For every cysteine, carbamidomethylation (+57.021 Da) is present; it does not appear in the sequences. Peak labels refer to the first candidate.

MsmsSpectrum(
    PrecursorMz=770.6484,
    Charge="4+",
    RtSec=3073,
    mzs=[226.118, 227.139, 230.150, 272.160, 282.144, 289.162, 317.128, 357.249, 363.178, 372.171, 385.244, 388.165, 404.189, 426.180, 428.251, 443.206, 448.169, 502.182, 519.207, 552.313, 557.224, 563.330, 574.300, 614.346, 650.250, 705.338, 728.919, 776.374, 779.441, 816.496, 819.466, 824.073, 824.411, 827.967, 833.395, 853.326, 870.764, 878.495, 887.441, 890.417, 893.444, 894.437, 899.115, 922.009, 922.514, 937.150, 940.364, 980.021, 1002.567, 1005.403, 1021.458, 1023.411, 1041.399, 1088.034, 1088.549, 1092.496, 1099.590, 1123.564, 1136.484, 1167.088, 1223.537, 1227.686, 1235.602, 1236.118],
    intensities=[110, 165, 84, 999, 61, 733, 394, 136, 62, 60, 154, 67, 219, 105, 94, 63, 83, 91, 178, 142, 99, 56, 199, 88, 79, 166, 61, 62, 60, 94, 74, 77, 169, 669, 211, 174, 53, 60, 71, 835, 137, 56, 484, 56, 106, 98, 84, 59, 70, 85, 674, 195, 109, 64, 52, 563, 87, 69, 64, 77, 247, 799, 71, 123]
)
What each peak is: 816.496: y7, 1002.567: y8, 1227.686: y10, 614.346: y10(2+), 728.919: y12(2+), 779.441: y13(2+), 827.967: y14(2+), 552.313: y14(3+), 878.495: y15(2+), 922.009: y16(2+), 1088.034: y19(2+), 1123.564: y20(2+), 1167.088: y21(2+), 1235.602: y22(2+), 824.073: y22(3+), 899.115: y24(3+), 272.160: b3, 385.244: b4, 357.249: a4, 363.178: internal PQH, 428.251: internal PTTK, 824.411: y22(3+) 13C, 922.514: y16(2+) 13C
Peptide call: SALIPQHSAGCDSTPTTKPQWSLELARK, 99%
PTMs: only the fixed ones
Formula: C133H215N39O43S
Monoisotopic mass: 3078.5557 Da
Matched intensity: 40%
Protein: Transcription initiation factor TFIID subunit 2 (TAF2, Q6P1X5)
Organism: Homo sapiens
Stretches of unproven order: S1-L3, P5-Q6, G10-D12, T17-K18, P19-Q20, S22-K28

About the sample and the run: This one is from Homo sapiens. Sample details: strain: U2OS; extract: His10-SUMO-2 conjugate purification (denaturing). The digestion used trypsin. Peptide fragmentation: HCD.